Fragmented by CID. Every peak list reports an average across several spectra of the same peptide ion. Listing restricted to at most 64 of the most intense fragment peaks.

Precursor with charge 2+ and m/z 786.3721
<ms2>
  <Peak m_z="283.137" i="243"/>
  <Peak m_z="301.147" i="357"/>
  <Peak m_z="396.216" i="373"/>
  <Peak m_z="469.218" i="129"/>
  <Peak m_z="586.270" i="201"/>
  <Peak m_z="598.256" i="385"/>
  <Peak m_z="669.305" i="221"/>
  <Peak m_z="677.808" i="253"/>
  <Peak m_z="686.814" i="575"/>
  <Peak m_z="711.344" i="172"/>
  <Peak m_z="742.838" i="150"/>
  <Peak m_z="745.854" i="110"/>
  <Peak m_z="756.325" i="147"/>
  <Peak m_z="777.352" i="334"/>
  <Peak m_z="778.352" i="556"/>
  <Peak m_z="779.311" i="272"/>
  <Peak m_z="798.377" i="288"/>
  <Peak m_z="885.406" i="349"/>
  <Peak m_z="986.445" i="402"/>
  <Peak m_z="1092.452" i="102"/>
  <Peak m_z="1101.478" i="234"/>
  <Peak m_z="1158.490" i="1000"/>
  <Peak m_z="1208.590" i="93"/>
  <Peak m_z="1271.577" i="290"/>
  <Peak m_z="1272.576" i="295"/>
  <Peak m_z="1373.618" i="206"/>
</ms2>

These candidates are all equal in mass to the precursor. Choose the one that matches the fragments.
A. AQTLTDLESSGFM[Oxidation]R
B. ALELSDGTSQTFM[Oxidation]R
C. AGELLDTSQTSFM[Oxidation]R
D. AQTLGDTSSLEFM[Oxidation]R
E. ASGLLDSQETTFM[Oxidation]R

Answer: D
b and y ion matches: 5 for A, 1 for B, 1 for C, 12 for D and 1 for E.

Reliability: confident, 99%
Matched peaks: b3-H2O 283.137, b3 301.147, b4-H2O 396.216, y3 469.218, b6 586.270, y4 598.256, b7-H2O 669.305, y12-H2O(2+) 677.808, y12(2+) 686.814, y5 711.344, b8-H2O 756.325, prec-H2O(2+) 777.352, y6 798.377, y7 885.406, y8 986.445, y9 1101.478, y10 1158.490, y11 1271.577, y11 13C 1272.576